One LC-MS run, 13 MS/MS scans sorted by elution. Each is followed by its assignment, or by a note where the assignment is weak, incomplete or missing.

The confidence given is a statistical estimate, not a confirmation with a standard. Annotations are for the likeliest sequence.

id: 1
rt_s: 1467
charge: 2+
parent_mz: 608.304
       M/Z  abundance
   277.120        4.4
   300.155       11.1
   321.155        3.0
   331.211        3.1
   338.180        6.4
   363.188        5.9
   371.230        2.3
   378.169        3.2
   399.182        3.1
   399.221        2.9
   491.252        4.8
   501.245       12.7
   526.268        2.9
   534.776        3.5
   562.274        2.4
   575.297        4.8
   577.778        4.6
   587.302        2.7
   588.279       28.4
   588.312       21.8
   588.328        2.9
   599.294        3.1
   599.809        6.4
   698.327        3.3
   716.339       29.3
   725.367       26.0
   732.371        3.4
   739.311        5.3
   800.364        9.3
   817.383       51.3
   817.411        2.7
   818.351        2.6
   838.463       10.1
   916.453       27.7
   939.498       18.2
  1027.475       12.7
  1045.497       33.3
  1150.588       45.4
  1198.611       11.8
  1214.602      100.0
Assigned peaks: 300.155 -> b3 | 321.155 -> y2-17 | 338.180 -> y2 | 371.230 -> a4 | 399.221 -> b4 | 501.245 -> y3 | 588.279 -> y4 | 599.294 -> precursor-18^2 | 698.327 -> b7-17 | 716.339 -> y5 | 800.364 -> y6-17 | 817.383 -> y6 | 916.453 -> y7 | 1027.475 -> y8-18 | 1045.497 -> y8
Candidate sequences:
#1 AVEVTQSYYR: secure
Chemical formula: C54H82N14O18
Calculated monoisotopic mass: 1214.5932 Da
Species: Caulobacter vibrioides
Order not fixed by the main ion series: A1-V2, Y9-R10

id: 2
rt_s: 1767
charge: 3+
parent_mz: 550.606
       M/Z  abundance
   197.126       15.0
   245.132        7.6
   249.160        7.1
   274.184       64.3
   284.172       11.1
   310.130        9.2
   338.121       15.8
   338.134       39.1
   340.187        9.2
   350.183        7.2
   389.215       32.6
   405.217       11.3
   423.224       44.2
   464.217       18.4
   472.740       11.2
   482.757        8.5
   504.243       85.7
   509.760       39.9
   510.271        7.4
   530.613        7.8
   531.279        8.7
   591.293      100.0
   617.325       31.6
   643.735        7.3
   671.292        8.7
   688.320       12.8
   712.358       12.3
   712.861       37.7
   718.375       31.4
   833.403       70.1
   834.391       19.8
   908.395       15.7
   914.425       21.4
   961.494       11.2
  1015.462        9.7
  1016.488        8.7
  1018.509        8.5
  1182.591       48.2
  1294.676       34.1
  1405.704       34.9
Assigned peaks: 274.184 -> y2 | 338.134 -> b3-18 | 340.187 -> int PEI | 389.215 -> y3 | 464.217 -> int YGKD | 472.740 -> y8-17^2 | 504.243 -> y4 | 509.760 -> y9^2 | 591.293 -> y10^2 | 617.325 -> y5 | 712.358 -> y12^2 | 718.375 -> y6 | 833.403 -> y7 | 914.425 -> b8-18 | 961.494 -> y8 | 1015.462 -> b9-18 | 1018.509 -> y9 | 1294.676 -> y11 | 1405.704 -> y12-18
Candidate sequences:
#1 EPEIYGKDTLDDVR: secure
Chemical formula: C71H112N18O27
Calculated monoisotopic mass: 1648.7944 Da
Species: Caulobacter vibrioides
Order not fixed by the main ion series: E1-P2, V13-R14

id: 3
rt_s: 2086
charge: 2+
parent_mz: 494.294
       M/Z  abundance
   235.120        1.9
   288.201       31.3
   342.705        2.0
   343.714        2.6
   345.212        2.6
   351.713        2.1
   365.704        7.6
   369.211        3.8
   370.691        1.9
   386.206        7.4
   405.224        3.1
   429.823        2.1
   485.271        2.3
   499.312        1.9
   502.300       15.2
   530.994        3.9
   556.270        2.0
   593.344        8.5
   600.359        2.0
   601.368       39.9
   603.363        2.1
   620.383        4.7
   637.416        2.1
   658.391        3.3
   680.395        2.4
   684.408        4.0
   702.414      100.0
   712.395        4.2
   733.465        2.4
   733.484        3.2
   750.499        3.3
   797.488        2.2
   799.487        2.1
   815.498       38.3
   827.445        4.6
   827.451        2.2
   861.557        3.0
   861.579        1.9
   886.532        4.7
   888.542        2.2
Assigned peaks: 288.201 -> y2 | 342.705 -> y6-18^2 | 351.713 -> y6^2 | 369.211 -> b4-18 | 386.206 -> y3-17 | 485.271 -> y4-17 | 502.300 -> y4 | 601.368 -> y5 | 684.408 -> y6-18 | 702.414 -> y6 | 797.488 -> y7-18 | 815.498 -> y7 | 886.532 -> y8
Candidate sequences:
#1 TAITVVDLR: secure
Chemical formula: C43H78N12O14
Calculated monoisotopic mass: 986.5760 Da
Species: Caulobacter vibrioides
Order not fixed by the main ion series: V6-D7, L8-R9

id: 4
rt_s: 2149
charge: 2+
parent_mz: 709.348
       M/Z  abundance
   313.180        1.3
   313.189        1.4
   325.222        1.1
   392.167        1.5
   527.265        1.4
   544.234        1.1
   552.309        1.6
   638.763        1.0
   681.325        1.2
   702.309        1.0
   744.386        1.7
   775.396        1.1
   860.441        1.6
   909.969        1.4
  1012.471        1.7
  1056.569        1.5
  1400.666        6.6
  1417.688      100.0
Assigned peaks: 681.325 -> b5 | 1417.688 -> precursor
Candidate sequences:
#1 RTFFEEFANTR: uncertain

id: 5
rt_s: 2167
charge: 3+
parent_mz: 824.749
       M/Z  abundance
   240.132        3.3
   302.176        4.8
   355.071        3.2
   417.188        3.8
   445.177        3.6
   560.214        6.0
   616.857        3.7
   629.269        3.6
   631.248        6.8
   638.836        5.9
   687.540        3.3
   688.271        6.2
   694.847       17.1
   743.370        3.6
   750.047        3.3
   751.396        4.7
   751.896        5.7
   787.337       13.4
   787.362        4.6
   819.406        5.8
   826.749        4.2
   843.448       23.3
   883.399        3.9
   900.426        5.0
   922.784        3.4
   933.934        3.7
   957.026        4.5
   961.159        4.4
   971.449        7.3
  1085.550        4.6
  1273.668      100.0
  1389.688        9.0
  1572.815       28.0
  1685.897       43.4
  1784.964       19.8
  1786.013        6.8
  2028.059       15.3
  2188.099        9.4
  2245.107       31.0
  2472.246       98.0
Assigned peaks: 560.214 -> b6 | 688.271 -> b7 | 694.847 -> y13^2 | 751.396 -> y14^2 | 751.896 -> y14^2 iso1 | 787.337 -> b8 | 843.448 -> y16^2 | 883.399 -> b9-17 | 900.426 -> b9 | 957.026 -> y18^2 | 971.449 -> b10 | 1085.550 -> y20-18^2 | 1273.668 -> y12 | 1572.815 -> y15 | 1685.897 -> y16 | 1784.964 -> y17 | 2028.059 -> y19 | 2188.099 -> y20 | 2245.107 -> y21 | 2472.246 -> precursor
Candidate sequences:
#1 GGIGC(cam)DQVIAIDPPRAEGASAYVR: probable
Chemical formula: C105H170N32O35S
Calculated monoisotopic mass: 2471.2227 Da
Species: Caulobacter vibrioides
Order not fixed by the main ion series: G1-I3, P13-R24

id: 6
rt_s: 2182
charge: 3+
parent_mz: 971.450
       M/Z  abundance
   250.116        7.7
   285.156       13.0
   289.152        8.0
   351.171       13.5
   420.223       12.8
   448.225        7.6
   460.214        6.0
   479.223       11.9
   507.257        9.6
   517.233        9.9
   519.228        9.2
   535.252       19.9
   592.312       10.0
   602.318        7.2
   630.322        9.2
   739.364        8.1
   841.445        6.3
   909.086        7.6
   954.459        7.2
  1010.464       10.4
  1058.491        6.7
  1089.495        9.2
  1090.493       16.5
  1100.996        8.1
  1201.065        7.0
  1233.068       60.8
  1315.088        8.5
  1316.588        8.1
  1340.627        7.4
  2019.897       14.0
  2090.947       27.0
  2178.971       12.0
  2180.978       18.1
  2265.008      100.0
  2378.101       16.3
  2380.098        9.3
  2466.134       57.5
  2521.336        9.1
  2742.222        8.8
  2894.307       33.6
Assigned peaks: 285.156 -> b3 | 351.171 -> y3 | 420.223 -> a4 | 448.225 -> b4 | 479.223 -> y4 | 507.257 -> a5 | 517.233 -> b5-18 | 535.252 -> b5 | 592.312 -> y5 | 630.322 -> b6-18 | 1010.464 -> y19^2 | 1089.495 -> y21^2 | 1201.065 -> y24-64^2 | 1233.068 -> y24^2 | 2019.897 -> y19 | 2090.947 -> y20 | 2265.008 -> y22 | 2378.101 -> y23 | 2742.222 -> y26
Candidate sequences:
#1 GINYSISSAC(cam)ATSAHC(cam)IGAAAEQIQM(ox)GK: probable
Chemical formula: C119H194N36O43S3
Calculated monoisotopic mass: 2911.3263 Da
Species: Caulobacter vibrioides
Order not fixed by the main ion series: G1-I2, C10-Q23, M26-K28

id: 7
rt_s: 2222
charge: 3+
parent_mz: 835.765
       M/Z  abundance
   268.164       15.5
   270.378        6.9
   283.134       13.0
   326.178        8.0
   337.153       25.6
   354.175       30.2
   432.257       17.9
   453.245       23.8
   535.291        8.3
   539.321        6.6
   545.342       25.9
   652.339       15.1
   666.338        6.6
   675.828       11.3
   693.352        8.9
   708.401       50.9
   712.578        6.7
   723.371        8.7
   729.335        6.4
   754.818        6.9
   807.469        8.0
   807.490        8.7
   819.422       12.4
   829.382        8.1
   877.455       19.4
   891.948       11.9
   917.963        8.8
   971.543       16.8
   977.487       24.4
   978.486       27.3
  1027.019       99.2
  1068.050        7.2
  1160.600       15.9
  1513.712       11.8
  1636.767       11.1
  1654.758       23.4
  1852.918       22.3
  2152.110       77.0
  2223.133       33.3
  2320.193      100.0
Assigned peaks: 268.164 -> int PAV | 337.153 -> b4-17 | 354.175 -> b4 | 432.257 -> y4 | 453.245 -> b5 | 535.291 -> b6-17 | 539.321 -> int PAVVTA | 545.342 -> y5 | 708.401 -> y6 | 807.469 -> y7 | 819.422 -> y15^2 | 917.963 -> y18-18^2 | 977.487 -> y19^2 | 1027.019 -> y20^2 | 1068.050 -> y21-17^2 | 1160.600 -> y23^2 | 1852.918 -> y18 | 2152.110 -> y21 | 2223.133 -> y22 | 2320.193 -> y23
Candidate sequences:
#1 ANPAVVTASGHGLSTGDYVYITGVR: probable
Chemical formula: C110H173N31O36
Calculated monoisotopic mass: 2504.2660 Da
Species: Caulobacter vibrioides
Order not fixed by the main ion series: A1-N2, A8-G10, H11-Y18, T22-R25

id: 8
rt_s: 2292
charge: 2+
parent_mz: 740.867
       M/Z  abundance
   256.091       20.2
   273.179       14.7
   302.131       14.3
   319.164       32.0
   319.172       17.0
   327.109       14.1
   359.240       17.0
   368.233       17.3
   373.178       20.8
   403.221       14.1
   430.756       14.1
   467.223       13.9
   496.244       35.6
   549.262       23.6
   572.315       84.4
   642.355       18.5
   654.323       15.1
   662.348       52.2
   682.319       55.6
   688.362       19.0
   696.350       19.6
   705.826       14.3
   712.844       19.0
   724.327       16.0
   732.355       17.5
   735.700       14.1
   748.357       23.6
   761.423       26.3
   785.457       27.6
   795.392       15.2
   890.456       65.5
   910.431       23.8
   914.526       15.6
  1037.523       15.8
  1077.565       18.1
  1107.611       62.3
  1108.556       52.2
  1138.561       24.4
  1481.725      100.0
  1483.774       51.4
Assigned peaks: 256.091 -> b3-18 | 319.172 -> y3 | 549.262 -> y5 | 662.348 -> y6 | 696.350 -> y13-18^2 | 732.355 -> precursor-17^2 | 761.423 -> y7 | 890.456 -> y8 | 1037.523 -> y9 | 1108.556 -> y10
Candidate sequences:
#1 ASDVAFEVLTESGR: secure
Chemical formula: C63H101N17O24
Calculated monoisotopic mass: 1479.7205 Da
Species: Caulobacter vibrioides
Order not fixed by the main ion series: A1-V4, T10-E11, S12-R14

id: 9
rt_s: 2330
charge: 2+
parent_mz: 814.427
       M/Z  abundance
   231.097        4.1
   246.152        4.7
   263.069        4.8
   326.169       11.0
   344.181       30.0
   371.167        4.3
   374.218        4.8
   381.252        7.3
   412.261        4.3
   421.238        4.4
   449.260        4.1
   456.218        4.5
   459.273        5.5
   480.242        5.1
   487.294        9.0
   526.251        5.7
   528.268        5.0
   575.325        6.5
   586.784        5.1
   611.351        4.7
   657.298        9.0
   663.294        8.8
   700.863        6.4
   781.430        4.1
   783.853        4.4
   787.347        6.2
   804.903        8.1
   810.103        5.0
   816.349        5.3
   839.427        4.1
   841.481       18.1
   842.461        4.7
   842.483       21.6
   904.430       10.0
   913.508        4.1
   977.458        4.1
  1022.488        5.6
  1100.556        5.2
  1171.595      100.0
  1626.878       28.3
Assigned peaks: 231.097 -> b2 | 246.152 -> y2 | 326.169 -> b3-18 | 344.181 -> b3 | 374.218 -> y3 | 381.252 -> int LIPG | 611.351 -> b6 | 663.294 -> y5 | 904.430 -> y7 | 1171.595 -> y10
Candidate sequences:
#1 ETLIPGIIQC(cam)EQAR: secure
Chemical formula: C69H118N20O23S
Calculated monoisotopic mass: 1626.8399 Da
Species: Caulobacter vibrioides
Order not fixed by the main ion series: E1-T2, P5-G6, I8-Q9, C10-E11, A13-R14

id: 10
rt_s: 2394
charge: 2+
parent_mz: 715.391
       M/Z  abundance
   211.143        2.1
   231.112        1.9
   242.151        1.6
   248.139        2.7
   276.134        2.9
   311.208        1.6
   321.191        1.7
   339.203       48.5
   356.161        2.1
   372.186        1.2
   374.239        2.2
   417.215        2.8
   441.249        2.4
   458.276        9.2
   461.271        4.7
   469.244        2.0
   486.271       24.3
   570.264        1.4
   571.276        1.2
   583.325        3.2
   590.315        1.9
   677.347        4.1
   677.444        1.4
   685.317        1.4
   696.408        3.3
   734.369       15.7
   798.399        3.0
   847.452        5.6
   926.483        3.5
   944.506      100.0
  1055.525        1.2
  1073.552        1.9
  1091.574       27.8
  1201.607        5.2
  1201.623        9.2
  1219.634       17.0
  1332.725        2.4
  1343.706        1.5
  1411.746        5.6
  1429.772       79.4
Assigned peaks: 211.143 -> int PL | 242.151 -> b3 | 311.208 -> a4 | 321.191 -> b4-18 | 339.203 -> b4 | 458.276 -> a5 | 486.271 -> b5 | 944.506 -> y8 | 1091.574 -> y9
Candidate sequences:
#1 IAGPFAPVYEPLR: outside chance

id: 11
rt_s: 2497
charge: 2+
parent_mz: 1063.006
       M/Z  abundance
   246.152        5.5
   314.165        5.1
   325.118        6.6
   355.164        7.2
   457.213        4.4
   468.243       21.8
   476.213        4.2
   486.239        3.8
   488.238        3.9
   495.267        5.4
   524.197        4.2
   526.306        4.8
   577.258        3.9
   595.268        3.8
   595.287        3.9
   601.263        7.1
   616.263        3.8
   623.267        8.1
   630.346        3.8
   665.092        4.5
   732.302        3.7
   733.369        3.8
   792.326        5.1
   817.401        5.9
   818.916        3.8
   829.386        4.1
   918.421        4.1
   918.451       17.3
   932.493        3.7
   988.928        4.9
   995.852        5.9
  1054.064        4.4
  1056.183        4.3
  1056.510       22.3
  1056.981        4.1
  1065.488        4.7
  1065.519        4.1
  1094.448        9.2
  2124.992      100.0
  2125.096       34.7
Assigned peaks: 468.243 -> y4 | 817.401 -> y7 | 918.421 -> y16-18^2 | 918.451 -> y8 | 1094.448 -> b10 | 2124.992 -> precursor
Candidate sequences:
#1 ISASYDLNDDLTSYVSFSK: uncertain

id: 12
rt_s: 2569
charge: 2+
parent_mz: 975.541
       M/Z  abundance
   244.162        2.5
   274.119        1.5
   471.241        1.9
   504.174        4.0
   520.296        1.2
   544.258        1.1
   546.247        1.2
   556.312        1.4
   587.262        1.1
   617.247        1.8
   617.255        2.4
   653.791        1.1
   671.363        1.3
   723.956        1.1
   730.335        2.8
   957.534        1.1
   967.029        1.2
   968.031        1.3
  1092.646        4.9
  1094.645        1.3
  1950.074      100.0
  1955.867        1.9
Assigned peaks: 244.162 -> y2 | 274.119 -> a2 | 504.174 -> b4 | 556.312 -> y5 | 617.255 -> b5 | 723.956 -> y14^2 | 730.335 -> b6 | 967.029 -> precursor-17^2 | 1092.646 -> y11 | 1950.074 -> precursor
Candidate sequences:
#1 DWSDLIKPGVAVITPNPK: probable
Chemical formula: C90H144N22O26
Calculated monoisotopic mass: 1949.0622 Da
Species: Caulobacter vibrioides
Order not fixed by the main ion series: D1-D4, P8-I13, T14-N16, P17-K18

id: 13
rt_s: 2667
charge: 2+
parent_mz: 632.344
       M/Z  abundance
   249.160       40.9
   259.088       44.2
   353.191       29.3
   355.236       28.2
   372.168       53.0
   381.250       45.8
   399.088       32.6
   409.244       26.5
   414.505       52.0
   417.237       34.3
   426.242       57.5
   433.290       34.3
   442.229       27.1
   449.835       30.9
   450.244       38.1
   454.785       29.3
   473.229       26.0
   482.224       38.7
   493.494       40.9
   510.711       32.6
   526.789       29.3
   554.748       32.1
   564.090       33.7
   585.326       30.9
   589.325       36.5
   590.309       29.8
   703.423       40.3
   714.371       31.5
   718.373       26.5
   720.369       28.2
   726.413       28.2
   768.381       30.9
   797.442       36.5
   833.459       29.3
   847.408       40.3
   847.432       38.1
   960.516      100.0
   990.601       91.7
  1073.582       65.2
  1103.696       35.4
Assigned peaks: 249.160 -> a2 | 589.325 -> b5 | 960.516 -> b8 | 1073.582 -> b9
Candidate sequences:
#1 LYALQIEEITA: probable
Chemical formula: C58H94N12O19
Calculated monoisotopic mass: 1262.6758 Da
Species: Caulobacter vibrioides
Order not fixed by the main ion series: L1-Q5, I6-E8, T10-A11

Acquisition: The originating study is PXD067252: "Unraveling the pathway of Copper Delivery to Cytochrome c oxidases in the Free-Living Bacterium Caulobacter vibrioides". The sample under study is from Caulobacter vibrioides NA1000. The peptides come from proteins digested with trypsin. Run on timsTOF Pro.